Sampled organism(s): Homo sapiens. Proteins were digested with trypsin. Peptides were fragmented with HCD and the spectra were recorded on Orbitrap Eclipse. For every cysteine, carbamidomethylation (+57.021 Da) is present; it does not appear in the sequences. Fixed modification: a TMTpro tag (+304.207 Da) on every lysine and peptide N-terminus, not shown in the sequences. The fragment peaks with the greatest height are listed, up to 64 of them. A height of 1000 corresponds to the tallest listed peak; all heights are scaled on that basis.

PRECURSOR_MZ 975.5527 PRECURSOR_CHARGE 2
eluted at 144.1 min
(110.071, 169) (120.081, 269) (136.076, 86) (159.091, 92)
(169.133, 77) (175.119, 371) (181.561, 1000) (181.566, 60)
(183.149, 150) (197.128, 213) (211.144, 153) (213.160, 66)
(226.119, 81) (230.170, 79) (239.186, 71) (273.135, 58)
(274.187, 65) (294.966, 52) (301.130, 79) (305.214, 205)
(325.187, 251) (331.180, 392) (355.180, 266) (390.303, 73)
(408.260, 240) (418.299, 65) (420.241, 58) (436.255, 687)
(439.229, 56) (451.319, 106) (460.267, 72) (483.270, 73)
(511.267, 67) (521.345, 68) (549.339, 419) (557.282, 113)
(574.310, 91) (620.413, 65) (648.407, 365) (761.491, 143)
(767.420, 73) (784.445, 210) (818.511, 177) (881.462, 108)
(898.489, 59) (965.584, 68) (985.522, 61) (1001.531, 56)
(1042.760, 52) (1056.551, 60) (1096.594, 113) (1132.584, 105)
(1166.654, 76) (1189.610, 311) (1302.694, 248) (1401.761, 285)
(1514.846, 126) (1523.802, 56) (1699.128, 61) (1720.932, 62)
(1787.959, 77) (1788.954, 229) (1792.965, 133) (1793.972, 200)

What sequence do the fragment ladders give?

The precursor has m/z 975.5527 and charge 2+, which gives a neutral mass of 1949.091 Da.

Starting from water plus a proton (19.018), the y series reads from the C-terminus:
y1 175.119: +156.101 = R
y2 274.187: +99.068 = V
y3 460.267: +186.080 = W
y4 574.310: +114.043 = N
y6 784.445: +210.135 = a mass that would fit L/I + P
y7 898.489: +114.044 = N
y8 985.522: +87.033 = S
y9 1132.584: +147.062 = F
y10 1189.610: +57.026 = G
y11 1302.694: +113.084 = L/I
y12 1401.761: +99.067 = V
y13 1514.846: +113.085 = L/I
Last y -> MH+ (whole peptide): 435.25 = M with the terminal +304.21

b ions: N-terminus first, starting mass one proton (1.007):
b1 436.255: +435.248 = M with the terminal +304.21
b2 549.339: +113.084 = L/I
b3 648.407: +99.068 = V
b4 761.491: +113.084 = L/I
b5 818.511: +57.020 = G
b6 965.584: +147.073 = F
b8 1166.654: +201.070 = a mass that would fit N + S

What the steps support is MLVLGFSN<gap 210.135>NWVR; they leave the rest open. Mass does not tell L from I, so L stands for either.

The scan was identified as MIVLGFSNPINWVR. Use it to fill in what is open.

210.135 Da is PI, whose residues add up to 210.137.
Its calculated mass is 1949.088 Da, and the precursor gives 1949.091.

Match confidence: 99%
Fragment annotation: imm. F 120.08, imm. W 159.09, y1 175.12, internal-PI-CO 183.15, internal-PI 211.14, internal-IV 213.16, internal-NW-CO 273.14, y2 274.19, internal-NW 301.13, cleaved tag 305.21, internal-NPI 325.19, a1 408.26, b1 436.26, internal-NPIN 439.23, y3 460.27, internal-PINW 511.27, a2 521.35, b2 549.34, y4-NH3 557.28, y4 574.31, a3 620.41, b3 648.41, b4 761.49, y6-NH3 767.42, y6 784.45, b5 818.51, y7-NH3 881.46, y7 898.49, b6 965.58, y8 985.52, y9 1132.58, b8 1166.65, y10 1189.61, y11 1302.69, y12 1401.76, y13 1514.85